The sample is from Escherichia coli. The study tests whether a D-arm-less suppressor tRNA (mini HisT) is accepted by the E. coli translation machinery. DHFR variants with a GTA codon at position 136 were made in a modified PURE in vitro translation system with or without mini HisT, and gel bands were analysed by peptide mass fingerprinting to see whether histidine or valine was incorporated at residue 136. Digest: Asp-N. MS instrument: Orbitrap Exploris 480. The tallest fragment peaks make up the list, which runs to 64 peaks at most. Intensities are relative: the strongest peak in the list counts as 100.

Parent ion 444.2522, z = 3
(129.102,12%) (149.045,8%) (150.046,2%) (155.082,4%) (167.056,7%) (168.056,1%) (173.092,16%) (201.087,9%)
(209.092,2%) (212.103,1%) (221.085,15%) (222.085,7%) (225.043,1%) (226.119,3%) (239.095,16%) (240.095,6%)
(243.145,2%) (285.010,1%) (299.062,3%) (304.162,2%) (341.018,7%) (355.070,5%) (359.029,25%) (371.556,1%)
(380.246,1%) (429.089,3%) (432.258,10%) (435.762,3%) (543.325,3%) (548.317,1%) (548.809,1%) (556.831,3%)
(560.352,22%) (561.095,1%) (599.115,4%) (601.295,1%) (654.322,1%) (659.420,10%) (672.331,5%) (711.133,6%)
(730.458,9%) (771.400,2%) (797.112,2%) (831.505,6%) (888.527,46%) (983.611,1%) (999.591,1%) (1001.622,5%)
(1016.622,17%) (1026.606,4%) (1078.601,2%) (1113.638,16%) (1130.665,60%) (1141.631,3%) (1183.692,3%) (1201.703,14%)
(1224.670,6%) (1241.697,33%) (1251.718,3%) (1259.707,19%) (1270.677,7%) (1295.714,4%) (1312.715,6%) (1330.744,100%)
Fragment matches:
304.162 y2+ +RE
432.258 y3+ +K
560.352 y4+ +K
659.420 y5+ +V
730.458 y6+ +A
831.505 y7+ +T
888.527 y8+ +G
1016.622 y9+ +K
1130.665 y10+ +N
1259.707 y11+ +E
201.087 b2+ +AE
601.295 b6+
672.331 b7+ +A
771.400 b8+ +V
1183.692 b11+ +KKR
543.325 y4-NH3+
435.762 y8-H2O++
999.591 y9-NH3+
1113.638 y10-NH3+
556.831 y10-H2O++
1241.697 y11-H2O+
654.322 b7-H2O+
173.092 a2+
1330.744 p+
243.145 internal NK
Proposed sequence: AENKGTAVKKRE, probability 0.99
Mods: none
Formula: C55H99N19O19
Precursor error: -1.3 ppm
Explained intensity: 66%
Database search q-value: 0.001
Organism: Escherichia coli
Precursor neutral mass: 1329.735 Da